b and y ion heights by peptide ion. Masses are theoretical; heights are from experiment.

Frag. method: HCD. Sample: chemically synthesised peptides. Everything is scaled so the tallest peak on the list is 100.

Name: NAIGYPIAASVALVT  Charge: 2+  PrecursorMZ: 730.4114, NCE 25
120.066	6	y1
186.087	44	b2
219.134	53	y2
299.171	100	b3
332.218	4	y3
356.193	28	b4
403.255	4	y4
519.256	47	b5
589.356	4	y6
616.309	3	b6
660.393	2	y7
729.393	6	b7
800.430	7	b8
871.467	10	b9
941.567	19	y10
958.499	7	b10
1104.630	2	y11
1128.605	64	b12
1161.651	7	y12
1241.689	45	b13

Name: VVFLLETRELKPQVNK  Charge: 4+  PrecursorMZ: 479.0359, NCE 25
147.113	6	y1
199.144	16	b2
261.156	11	y2
293.171	1	y5^2+
346.213	1	b3
360.224	1	y3
404.907	2	y10^3+
413.761	3	y7^2+
447.921	2	y11^3+
485.616	11	y12^3+
523.310	15	y13^3+
551.663	1	b14^3+
572.333	100	y14^3+
585.336	6	y5
605.356	12	y15^3+
606.857	3	y10^2+
671.378	6	y11^2+
727.920	25	y12^2+
784.462	9	y13^2+

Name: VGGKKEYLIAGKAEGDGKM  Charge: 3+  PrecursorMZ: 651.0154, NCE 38
150.058	41	y1
157.097	34	b2
214.119	6	b3
278.153	29	y2
335.175	69	y3
342.214	24	b4
381.711	6	b7^2+
418.203	9	y8^2+
438.253	20	b8^2+
446.713	8	y9^2+
470.309	19	b5
482.232	15	y10^2+
494.795	10	b9^2+
507.223	46	y5
599.351	35	b6
622.872	6	b12^2+
636.266	30	y6
658.390	8	b13^2+
707.303	73	y7
722.912	9	b14^2+
751.422	6	b15^2+
762.414	50	b7
808.936	15	b16^2+
835.398	16	y8
837.446	15	b17^2+
875.499	100	b8
892.419	59	y9
926.485	6	y18^2+
963.456	86	y10
988.583	36	b9
1059.620	17	b10
1076.541	23	y11
1116.641	16	b11
1189.625	6	y12

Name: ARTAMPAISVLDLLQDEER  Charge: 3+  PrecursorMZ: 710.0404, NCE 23
175.119	10	y1
304.162	10	y2
314.665	1	b6^2+
338.648	3	y5^2+
350.184	4	b7^2+
395.190	3	y6^2+
400.230	1	b4
406.726	17	b8^2+
433.204	11	y3
450.242	22	b9^2+
451.733	5	y7^2+
499.776	23	b10^2+
509.246	1	y8^2+
531.271	22	b5
548.231	45	y4
556.318	31	b11^2+
565.788	18	y9^2+
613.832	76	b12^2+
615.322	3	y10^2+
658.838	3	y11^2+
670.374	53	b13^2+
676.290	100	y5
699.361	25	b7
715.380	1	y12^2+
726.916	18	b14^2+
789.374	80	y6
790.945	7	b15^2+
812.445	32	b8
848.459	6	b16^2+
899.477	21	b9
900.464	9	y16^2+
902.458	26	y7
912.980	5	b17^2+
977.501	13	b18^2+
998.545	28	b10
1017.485	75	y8
1111.629	3	b11
1130.569	46	y9
1226.656	15	b12
1229.637	5	y10
1316.669	5	y11
1339.740	4	b13
1452.824	1	b14